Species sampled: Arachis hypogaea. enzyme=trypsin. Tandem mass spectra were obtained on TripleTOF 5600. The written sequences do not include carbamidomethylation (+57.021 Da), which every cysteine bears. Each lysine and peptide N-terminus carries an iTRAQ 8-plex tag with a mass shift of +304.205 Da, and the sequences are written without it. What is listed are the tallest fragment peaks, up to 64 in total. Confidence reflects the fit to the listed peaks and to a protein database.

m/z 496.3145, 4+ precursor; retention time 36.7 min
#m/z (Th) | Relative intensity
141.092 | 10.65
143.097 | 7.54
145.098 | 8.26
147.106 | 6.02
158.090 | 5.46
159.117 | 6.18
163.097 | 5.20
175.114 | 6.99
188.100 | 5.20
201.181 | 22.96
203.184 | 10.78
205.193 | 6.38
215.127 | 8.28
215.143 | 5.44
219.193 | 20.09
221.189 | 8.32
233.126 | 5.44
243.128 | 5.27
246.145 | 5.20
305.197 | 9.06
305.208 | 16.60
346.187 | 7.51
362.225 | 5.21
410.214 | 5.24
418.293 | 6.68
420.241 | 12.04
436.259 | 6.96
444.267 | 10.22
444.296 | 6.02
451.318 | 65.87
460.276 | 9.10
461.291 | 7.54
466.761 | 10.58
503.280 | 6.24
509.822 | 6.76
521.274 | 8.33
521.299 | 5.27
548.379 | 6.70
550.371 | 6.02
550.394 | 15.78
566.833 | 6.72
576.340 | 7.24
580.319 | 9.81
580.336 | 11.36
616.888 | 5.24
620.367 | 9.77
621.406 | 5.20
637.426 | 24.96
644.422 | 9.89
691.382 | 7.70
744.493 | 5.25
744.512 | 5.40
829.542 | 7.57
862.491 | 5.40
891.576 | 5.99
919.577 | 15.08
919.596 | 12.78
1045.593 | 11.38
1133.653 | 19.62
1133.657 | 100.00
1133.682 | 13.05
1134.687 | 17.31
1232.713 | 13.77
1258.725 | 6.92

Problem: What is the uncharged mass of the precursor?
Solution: It comes to 1981.229 Da, via (m/z − 1.00728) × 4.

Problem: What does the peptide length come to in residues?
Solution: Number of residues: 12.

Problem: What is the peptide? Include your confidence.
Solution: RPTLFVDVLSVK - almost certain, 99%

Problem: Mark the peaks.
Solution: [(451.32, "y1+"), (509.82, "b6++"), (550.39, "y2+"), (637.43, "y3+"), (891.58, "a5+"), (919.58, "b5+"), (1133.66, "b7+"), (1232.71, "b8+")]

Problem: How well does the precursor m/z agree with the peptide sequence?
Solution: Compared with the calculated m/z (496.3119), the error amounts to +5.2 ppm.

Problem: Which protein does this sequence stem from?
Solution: Prephenate dehydrogenase (PDH, A0A217FAR5), residues 91 to 102 (not unique: other genes encoding it, 1).